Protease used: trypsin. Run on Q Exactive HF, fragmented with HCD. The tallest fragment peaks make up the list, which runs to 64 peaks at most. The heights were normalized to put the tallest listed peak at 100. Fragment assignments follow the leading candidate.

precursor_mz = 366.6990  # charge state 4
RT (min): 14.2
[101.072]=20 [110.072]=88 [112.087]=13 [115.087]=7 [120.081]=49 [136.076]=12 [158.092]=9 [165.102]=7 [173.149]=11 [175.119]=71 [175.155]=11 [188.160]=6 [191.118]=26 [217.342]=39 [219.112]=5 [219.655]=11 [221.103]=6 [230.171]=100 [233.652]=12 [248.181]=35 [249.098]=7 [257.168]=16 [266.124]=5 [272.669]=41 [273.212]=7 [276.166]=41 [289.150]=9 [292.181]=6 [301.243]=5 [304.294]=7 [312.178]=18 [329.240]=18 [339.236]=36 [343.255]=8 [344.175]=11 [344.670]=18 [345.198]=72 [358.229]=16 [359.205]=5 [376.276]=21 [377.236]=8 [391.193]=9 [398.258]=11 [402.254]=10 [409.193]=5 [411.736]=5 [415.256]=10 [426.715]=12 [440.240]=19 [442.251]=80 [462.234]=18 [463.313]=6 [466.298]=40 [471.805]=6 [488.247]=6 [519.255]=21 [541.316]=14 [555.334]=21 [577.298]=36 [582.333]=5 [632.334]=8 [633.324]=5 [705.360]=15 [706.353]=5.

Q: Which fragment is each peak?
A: 175.119 is y1 +R, 312.178 is y2 +H, 440.240 is y3 +Q, 577.298 is y4 +H, 289.150 is y4²⁺, 705.360 is y5 +Q, 426.715 is y6²⁺ +F, 462.234 is y7²⁺ +A, 345.198 is b1 +[TMT6plex]-D, 442.251 is b2 +P, 541.316 is b3 +V, 158.092 is y1-NH3, 344.670 is y5-NH3²⁺, 191.118 is int(AF-CO), 219.112 is int(AF), 266.124 is int(QH), 101.072 is Q immonium, 110.072 is H immonium, 112.087 is R-NH3 immonium, 120.081 is F immonium, 230.171 is cleaved tag

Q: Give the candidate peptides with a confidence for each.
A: [TMT6plex]-DPVAFQHQHR, 99%

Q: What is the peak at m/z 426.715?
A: The peak at m/z 426.715 is y6²⁺: the last 6 residues (FQHQHR), charge 2+.

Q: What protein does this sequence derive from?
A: Large subunit GTPase 1 homolog (Lsg1, Q5BJT6), residues 551 to 560.

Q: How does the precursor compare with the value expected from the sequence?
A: The error is +2.5 ppm, given a calculated m/z of 366.6981.

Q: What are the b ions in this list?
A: b1, b2 and b3.